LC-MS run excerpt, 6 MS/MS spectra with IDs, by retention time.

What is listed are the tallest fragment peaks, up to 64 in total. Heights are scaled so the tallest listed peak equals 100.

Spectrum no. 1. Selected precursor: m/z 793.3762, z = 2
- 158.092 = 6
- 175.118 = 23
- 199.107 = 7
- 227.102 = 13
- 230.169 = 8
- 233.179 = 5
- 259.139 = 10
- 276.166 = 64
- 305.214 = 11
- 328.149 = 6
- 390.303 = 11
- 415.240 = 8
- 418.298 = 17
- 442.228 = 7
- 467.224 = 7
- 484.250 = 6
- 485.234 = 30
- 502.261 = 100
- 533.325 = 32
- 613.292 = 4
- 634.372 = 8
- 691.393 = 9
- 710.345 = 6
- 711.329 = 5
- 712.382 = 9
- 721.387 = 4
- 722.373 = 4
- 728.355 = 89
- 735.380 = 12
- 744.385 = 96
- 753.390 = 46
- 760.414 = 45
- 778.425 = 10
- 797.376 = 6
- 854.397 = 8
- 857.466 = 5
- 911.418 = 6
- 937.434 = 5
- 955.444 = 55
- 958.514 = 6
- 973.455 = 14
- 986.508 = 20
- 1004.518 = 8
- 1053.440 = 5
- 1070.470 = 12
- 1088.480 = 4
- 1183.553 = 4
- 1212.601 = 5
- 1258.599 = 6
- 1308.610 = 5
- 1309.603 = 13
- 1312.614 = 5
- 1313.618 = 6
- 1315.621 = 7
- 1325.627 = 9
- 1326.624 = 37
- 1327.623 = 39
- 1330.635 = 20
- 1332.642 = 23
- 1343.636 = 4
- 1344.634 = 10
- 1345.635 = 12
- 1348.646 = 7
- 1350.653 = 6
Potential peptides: {"[+304.2071]-LDTGS[+79.9663]PEPETR": "99%"}
PTMs: a TMTpro tag on the N-terminus and phosphorylation on S5
Measured neutral mass: 1584.738 Da
Order not fixed by the main ion series: P8-E9
Peak annotations: 158.09: y1-17 | 175.12: y1 | 199.11: PE-28 internal | 227.10: PE internal | 259.14: y2-17 | 276.17: y2 | 305.21: whole tag | 328.15: PET internal | 390.30: a1 | 418.30: b1 | 484.25: y4-18 | 485.23: y4-17 | 502.26: y4 | 533.33: b2 | 613.29: y5-18 | 634.37: b3 | 691.39: b4 | 710.35: y6-18 | 711.33: y6-17 | 728.36: y6 | 744.39: parent-98^2+ | 760.41: b5-98 | 797.38: y7-98 | 854.40: y8-98 | 857.47: b6-98 | 937.43: b6-18 | 955.44: b6 | 986.51: b7-98 | 1070.47: y10-98 | 1212.60: b9-98

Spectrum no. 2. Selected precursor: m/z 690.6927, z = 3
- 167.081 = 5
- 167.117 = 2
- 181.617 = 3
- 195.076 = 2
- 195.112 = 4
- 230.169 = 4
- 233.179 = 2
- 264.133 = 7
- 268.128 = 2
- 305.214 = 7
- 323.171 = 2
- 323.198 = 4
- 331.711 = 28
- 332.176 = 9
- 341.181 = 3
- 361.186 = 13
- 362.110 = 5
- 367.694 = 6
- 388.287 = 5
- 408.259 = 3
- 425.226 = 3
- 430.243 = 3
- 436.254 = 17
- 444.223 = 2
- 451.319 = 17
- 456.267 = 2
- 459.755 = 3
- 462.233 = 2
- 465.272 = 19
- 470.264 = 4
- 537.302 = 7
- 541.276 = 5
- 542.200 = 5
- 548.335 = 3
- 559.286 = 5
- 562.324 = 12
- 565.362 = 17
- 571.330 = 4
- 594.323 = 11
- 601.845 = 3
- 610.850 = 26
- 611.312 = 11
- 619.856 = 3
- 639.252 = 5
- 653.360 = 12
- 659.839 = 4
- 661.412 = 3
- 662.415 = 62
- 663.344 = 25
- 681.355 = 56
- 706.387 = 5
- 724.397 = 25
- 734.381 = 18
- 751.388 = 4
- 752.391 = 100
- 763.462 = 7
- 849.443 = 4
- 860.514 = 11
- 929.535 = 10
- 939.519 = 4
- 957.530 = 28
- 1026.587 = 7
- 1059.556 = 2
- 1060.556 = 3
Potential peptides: {"[+304.2071]-MTGSAPPPS[+79.9663]PTPNK[+304.2071]": "99%"}
PTMs: a TMTpro tag on the N-terminus, phosphorylation on S9 and a TMTpro tag on K14
Measured neutral mass: 2069.056 Da
Order not fixed by the main ion series: P7-S9
Peak annotations: 167.12: PP-28 internal | 195.11: PP internal | 305.21: whole tag | 323.20: y3-17^2+ | 331.71: y3^2+ | 362.11: PPS[+79.9663] internal | 408.26: a1 | 436.25: b1 | 451.32: y1 | 465.27: y6-98^2+ | 537.30: b2 | 548.34: y2-17 | 562.32: y8-98^2+ | 565.36: y2 | 594.32: b3 | 610.85: y9-98^2+ | 611.31: y8^2+ | 653.36: a4 | 659.84: y9^2+ | 662.42: y3 | 663.34: b4-18 | 681.36: b4 | 724.40: a5 | 734.38: b5-18 | 752.39: b5 | 763.46: y4 | 849.44: b6 | 860.51: y5 | 929.54: y6-98 | 1026.59: y7-98

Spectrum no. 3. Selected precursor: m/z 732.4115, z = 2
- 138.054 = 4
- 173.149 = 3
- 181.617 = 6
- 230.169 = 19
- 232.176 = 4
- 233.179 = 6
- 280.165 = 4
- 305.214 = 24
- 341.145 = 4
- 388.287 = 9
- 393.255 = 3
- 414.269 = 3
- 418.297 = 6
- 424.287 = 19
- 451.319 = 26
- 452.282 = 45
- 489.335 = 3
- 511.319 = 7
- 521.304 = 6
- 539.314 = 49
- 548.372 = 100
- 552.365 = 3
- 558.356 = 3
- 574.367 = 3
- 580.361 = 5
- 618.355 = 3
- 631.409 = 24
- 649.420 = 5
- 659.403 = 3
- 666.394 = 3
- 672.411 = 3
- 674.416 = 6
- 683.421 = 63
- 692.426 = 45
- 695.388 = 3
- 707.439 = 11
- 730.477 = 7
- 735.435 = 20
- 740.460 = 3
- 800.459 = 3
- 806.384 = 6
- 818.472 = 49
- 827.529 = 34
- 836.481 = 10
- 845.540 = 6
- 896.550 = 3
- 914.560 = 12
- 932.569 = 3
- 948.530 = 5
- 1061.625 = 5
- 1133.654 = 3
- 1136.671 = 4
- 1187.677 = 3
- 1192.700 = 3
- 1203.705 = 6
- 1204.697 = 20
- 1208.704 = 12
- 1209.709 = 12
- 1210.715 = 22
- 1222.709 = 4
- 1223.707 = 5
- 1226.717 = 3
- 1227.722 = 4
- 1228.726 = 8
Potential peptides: {"[+304.2071]-FSPVT[+79.9663]PK[+304.2071]": "99%"}
PTMs: a TMTpro tag on the N-terminus, phosphorylation on T5 and a TMTpro tag on K7
Measured neutral mass: 1462.808 Da
Order not fixed by the main ion series: P3-V4
Peak annotations: 305.21: whole tag | 414.27: y5-98^2+ | 424.29: a1 | 451.32: y1 | 452.28: b1 | 511.32: a2 | 521.30: b2-18 | 539.31: b2 | 548.37: y2 | 618.36: b3-18 | 631.41: y3-98 | 683.42: parent-98^2+ | 707.44: a4 | 730.48: y4-98 | 735.44: b4 | 818.47: b5-98 | 827.53: y5-98 | 914.56: y6-98

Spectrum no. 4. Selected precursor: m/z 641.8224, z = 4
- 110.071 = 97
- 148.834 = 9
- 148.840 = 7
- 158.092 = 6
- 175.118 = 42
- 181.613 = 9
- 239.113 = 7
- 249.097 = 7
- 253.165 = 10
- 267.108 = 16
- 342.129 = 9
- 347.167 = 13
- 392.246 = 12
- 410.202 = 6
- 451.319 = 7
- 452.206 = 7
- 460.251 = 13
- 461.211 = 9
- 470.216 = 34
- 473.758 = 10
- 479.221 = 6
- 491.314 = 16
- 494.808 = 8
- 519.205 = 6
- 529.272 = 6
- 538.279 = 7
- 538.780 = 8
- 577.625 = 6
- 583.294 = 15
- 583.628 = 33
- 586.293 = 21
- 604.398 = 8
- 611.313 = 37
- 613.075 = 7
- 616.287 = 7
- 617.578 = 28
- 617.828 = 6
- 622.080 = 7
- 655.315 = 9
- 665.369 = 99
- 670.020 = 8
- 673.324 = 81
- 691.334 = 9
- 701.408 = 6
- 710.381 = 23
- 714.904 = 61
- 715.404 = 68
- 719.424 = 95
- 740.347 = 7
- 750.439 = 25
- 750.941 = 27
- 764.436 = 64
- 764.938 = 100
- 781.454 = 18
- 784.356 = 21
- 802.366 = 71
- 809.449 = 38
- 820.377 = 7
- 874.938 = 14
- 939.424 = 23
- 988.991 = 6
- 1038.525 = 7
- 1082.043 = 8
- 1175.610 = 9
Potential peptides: {"[+304.2071]-SVIDLRPEDVVHESGS[+79.9663]LGDR": "98%"}
PTMs: a TMTpro tag on the N-terminus and phosphorylation on S16
Measured neutral mass: 2563.260 Da
Order not fixed by the main ion series: L5-R6, P7-D9, H12-S16, G18-D19
Peak annotations: 110.07: imm(H) | 158.09: y1-17 | 175.12: y1 | 239.11: HE-28 internal | 249.10: HE-18 internal | 267.11: HE internal | 342.13: PED internal | 347.17: y3 | 392.25: b1 | 460.25: y4 | 470.22: y9-98^2+ | 491.31: b2 | 494.81: b6^2+ | 519.21: y9^2+ | 529.27: y5-98 | 586.29: y6-98 | 604.40: b3 | 665.37: b9^2+ | 673.32: y7-98 | 701.41: b4-18 | 714.90: b10^2+ | 715.40: b10^2+ isotope | 719.42: b4 | 764.44: b11^2+ | 764.94: b11^2+ isotope | 802.37: y8-98 | 939.42: y9-98

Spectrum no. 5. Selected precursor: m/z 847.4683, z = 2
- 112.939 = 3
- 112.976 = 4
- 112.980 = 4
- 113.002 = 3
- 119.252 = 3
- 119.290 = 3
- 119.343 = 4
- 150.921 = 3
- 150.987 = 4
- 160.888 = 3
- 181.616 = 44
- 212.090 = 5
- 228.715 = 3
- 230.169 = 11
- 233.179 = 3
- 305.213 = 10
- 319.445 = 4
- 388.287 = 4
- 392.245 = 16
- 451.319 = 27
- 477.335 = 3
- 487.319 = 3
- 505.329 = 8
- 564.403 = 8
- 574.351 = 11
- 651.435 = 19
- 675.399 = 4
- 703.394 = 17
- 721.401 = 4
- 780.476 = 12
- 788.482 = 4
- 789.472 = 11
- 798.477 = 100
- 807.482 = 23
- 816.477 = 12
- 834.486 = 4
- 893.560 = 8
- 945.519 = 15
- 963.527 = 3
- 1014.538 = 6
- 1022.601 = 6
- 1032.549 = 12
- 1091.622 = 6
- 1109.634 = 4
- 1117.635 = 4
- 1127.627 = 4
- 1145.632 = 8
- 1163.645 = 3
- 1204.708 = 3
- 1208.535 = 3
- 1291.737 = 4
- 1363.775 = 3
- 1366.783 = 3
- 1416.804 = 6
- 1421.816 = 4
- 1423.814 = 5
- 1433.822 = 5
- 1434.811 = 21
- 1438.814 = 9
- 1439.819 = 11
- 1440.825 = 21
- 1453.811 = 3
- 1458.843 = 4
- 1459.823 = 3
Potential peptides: {"[+304.2071]-SLS[+79.9663]ELESLK[+304.2071]": "99%"}
PTMs: a TMTpro tag on the N-terminus, phosphorylation on S3 and a TMTpro tag on K9
Measured neutral mass: 1692.922 Da
Order not fixed by the main ion series: none
Peak annotations: 305.21: whole tag | 392.25: b1 | 451.32: y1 | 477.34: a2 | 487.32: b2-18 | 505.33: b2 | 564.40: y2 | 574.35: b3-98 | 651.44: y3 | 703.39: b4-98 | 780.48: y4 | 798.48: parent-98^2+ | 816.48: b5-98 | 893.56: y5 | 945.52: b6-98 | 1022.60: y6 | 1032.55: b7-98 | 1091.62: y7-98 | 1145.63: b8-98 | 1204.71: y8-98

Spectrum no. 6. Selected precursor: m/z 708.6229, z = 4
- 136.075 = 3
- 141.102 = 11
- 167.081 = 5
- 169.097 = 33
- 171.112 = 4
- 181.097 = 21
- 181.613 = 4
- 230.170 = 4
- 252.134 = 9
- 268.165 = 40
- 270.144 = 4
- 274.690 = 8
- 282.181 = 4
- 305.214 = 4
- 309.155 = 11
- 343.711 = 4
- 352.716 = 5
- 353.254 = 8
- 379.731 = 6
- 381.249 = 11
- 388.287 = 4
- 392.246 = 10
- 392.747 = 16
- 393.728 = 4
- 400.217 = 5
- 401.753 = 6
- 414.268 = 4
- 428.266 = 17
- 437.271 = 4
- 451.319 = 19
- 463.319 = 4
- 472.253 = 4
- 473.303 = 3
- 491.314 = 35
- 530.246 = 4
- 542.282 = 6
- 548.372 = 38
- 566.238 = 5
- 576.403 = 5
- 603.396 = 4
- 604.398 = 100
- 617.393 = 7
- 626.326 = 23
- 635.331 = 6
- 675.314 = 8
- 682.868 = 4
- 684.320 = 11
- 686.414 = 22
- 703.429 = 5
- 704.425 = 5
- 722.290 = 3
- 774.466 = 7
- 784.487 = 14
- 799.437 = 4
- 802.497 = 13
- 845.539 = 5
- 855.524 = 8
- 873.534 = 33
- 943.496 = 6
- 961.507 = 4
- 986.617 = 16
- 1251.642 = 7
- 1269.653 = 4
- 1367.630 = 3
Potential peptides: {"[+304.2071]-SVLPTAIPAVLPAAS[+79.9663]PC[+57.0215]SS[+79.9663]PK[+304.2071]": "95%"}
PTMs: a TMTpro tag on the N-terminus, phosphorylation on S15, carbamidomethylation on C17, phosphorylation on S19 and a TMTpro tag on K21
Measured neutral mass: 2830.462 Da
Order not fixed by the main ion series: P4-T5, P8-S15, P16-S19
Peak annotations: 141.10: PA-28 internal | 169.10: PA internal | 171.11: AV internal | 252.13: PTA-18 internal | 268.17: PAV internal | 270.14: PTA internal | 274.69: y2^2+ | 282.18: AIP internal | 305.21: whole tag | 352.72: y4-98^2+ | 381.25: IPAV internal | 392.25: b1 | 451.32: y1 | 463.32: a2 | 473.30: b2-18 | 491.31: b2 | 530.25: y6^2+ | 548.37: y2 | 576.40: a3 | 604.40: b3 | 617.39: y3-98 | 684.32: y10-98^2+ | 704.43: y4-98 | 784.49: b5-18 | 802.50: b5 | 845.54: a6 | 855.52: b6-18 | 873.53: b6 | 961.51: y6-98 | 986.62: b7 | 1367.63: y10-98

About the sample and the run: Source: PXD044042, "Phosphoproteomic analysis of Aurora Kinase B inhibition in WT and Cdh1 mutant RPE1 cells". Origin (species): Homo sapiens. Sample details: strain: RPE1; material: cells; tmt mix: wild type and Cdh1 mutant, barasertib and untreated. For digestion, trypsin was used. The mass spectrometer used was Orbitrap Eclipse, with HCD as the fragmentation method.